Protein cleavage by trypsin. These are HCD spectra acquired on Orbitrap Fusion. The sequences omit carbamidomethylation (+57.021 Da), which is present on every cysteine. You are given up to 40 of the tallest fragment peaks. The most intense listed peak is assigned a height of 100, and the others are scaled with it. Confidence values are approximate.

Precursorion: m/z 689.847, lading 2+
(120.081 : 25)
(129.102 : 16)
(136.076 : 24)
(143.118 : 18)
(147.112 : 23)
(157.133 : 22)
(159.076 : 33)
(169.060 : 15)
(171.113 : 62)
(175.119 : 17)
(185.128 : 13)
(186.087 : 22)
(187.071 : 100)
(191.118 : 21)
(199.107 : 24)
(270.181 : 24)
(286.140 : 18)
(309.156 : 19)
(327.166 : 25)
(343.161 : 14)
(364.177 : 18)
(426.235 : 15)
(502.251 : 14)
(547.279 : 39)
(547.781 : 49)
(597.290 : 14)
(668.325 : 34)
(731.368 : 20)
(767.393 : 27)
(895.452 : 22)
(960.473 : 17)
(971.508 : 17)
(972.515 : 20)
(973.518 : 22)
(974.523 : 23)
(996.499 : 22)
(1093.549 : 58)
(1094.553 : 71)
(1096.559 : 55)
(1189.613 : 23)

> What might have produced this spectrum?
GEVPTQVAASYEK
Conf.: 0.99
Other possibilities: none close

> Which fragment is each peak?
mz,ion
147.11,y1
597.29,y5
668.33,y6
767.39,y7
895.45,y8
996.50,y9
1093.55,y10
547.28,y10 2+
187.07,b2
286.14,b3
129.10,y1-H2O
169.06,b2-H2O
159.08,a2
309.16,int PTQ-H2O
327.17,int PTQ
426.24,int VPTQ
136.08,imm Y
547.78,y10 2+ iso1
1094.55,y10 iso1

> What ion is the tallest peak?
The annotation at m/z 187.071 is b2, which stands for the first 2 residues (GE), charge 1+.

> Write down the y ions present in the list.
y1, y5, y6, y7, y8, y9 and y10.

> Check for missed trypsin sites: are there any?
No missed cleavages.